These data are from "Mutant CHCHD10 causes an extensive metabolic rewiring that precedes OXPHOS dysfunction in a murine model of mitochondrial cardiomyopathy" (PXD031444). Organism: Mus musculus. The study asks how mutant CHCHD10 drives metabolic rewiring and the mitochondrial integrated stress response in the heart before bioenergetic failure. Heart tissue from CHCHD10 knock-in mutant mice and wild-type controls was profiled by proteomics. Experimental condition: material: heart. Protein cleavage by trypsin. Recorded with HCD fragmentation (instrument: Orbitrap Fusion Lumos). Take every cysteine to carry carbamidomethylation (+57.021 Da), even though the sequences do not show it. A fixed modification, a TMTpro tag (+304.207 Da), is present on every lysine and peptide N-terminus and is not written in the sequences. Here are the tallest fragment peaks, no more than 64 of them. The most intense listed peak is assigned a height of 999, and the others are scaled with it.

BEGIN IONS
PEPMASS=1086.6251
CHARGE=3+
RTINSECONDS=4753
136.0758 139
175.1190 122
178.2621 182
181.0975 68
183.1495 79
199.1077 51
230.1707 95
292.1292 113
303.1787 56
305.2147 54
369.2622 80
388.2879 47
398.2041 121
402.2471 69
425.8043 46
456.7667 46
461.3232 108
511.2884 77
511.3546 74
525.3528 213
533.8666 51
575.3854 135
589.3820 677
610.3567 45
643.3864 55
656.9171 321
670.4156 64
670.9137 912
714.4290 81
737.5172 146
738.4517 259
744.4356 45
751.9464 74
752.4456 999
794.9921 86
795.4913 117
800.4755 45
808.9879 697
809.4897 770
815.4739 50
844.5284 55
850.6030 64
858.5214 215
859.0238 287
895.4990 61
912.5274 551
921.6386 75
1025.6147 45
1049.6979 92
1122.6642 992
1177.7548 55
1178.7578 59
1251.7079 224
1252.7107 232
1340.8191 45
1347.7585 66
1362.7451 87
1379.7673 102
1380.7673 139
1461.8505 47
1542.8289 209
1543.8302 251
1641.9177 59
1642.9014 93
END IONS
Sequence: KLAQQYYLVYQEPIPTAQLVQR (prob. 99%)
Modifications: only the fixed ones
Formula: C139[13C]14H243N33[15N]4O40
Mass error: +2.0 ppm
Share of listed intensity explained: 83%
Bonds covered: 20 of 21
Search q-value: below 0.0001
Organism: Mus musculus
Order not shown by the fragments: Q18-L19
Assignments: y1 = 175.12, y2 = 303.18, y3 = 402.25, y5 = 643.39, y6 = 714.43, y7 = 815.47, y8 = 912.53, y8^2 = 456.77, y9 = 1025.61, y10 = 1122.66, y11 = 1251.71, y12 = 1379.77, y13 = 1542.83, b1 = 737.52, b1^2 = 369.26, b2 = 850.60, b2^2 = 425.80, b3 = 921.64, b3^2 = 461.32, b4 = 1049.70, b4^2 = 525.35, b5 = 1177.75, b5^2 = 589.38, b6 = 1340.82, b6^2 = 670.91, b7^2 = 752.45, b8^2 = 808.99, b9^2 = 858.52, y8-NH3 = 895.50, y12-NH3 = 1362.75, b8-NH3^2 = 800.48, internal-PT-H2O = 181.10, internal-PT = 199.11, internal-QY = 292.13, internal-PTAQ = 398.20, internal-PTAQL = 511.29, internal-PTAQLV = 610.36, immonium Y = 136.08, tag ion = 305.21, b8^2 13C = 809.49, b9^2 13C = 859.02, b5 13C = 1178.76, y11 13C = 1252.71, y12 13C = 1380.77, y13 13C = 1543.83